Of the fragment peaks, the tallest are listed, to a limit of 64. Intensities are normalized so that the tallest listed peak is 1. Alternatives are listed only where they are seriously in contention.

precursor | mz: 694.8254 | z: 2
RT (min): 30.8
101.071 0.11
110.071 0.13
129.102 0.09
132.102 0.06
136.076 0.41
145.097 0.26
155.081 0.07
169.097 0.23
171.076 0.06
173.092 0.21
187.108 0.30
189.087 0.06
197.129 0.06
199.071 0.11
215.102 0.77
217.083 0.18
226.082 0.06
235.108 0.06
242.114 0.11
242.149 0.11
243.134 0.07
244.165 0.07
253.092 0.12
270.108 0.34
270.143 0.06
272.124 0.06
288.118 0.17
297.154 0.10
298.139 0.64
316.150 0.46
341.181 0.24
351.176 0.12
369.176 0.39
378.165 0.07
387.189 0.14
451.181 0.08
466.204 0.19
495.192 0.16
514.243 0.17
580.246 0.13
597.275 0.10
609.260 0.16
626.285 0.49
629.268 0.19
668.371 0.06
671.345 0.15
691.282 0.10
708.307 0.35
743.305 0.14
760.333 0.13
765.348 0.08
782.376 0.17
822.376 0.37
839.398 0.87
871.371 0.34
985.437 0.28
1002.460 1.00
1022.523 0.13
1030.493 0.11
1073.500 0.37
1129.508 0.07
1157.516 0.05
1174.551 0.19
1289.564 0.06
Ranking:
1. VDTAYGGVHDNQI (confidence 99%)
Mods: none | Chemical formula: C59H89N17O22 | Error: -0.4 ppm | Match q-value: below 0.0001 | Source protein: Phosphatidic acid phosphatase type 2/haloperoxidase domain-containing protein (SMACR_04260, A0A8S8ZR53) | Residues: 491-503 | Precursor neutral mass: 1387.636 Da
Ion assignments: y1 at 132.102, y5 at 626.285, y7 at 782.376, y8 at 839.398, y9 at 1002.460, y10 at 1073.500, y11 at 1174.551, y12 at 1289.564, b2 at 215.102, b3 at 316.150, b4 at 387.189, y2-H2O at 242.149, y2-NH3 at 243.134, y5-NH3 at 609.260, y7-NH3 at 765.348, y8-NH3 at 822.376, y9-NH3 at 985.437, y11-NH3 at 1157.516, b3-H2O at 298.139, b4-H2O at 369.176, a2 at 187.108, TA-CO internal at 145.097, TA-H2O internal at 155.081, TA internal at 173.092, DT-CO internal at 189.087, DT-H2O internal at 199.071, DT internal at 217.083, AY internal at 235.108, HD internal at 253.092, DTA-H2O internal at 270.108, DTA internal at 288.118, GGVH internal at 351.176, DTAY internal at 451.181, VHDN internal at 466.204, HDNQ internal at 495.192, imm. Q at 101.071, imm. H at 110.071, imm. Y at 136.076

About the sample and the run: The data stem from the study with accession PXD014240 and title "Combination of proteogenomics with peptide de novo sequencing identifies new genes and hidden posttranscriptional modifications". Species: Sordaria macrospora. Recorded for this sample: strain: R19027 (wild type); genotype: wild type; genome: PRJNA391581; material: mycelium; time: 7 days; medium: BMM liquid medium; method: trypsin digestion, pH 8. Digested with trypsin.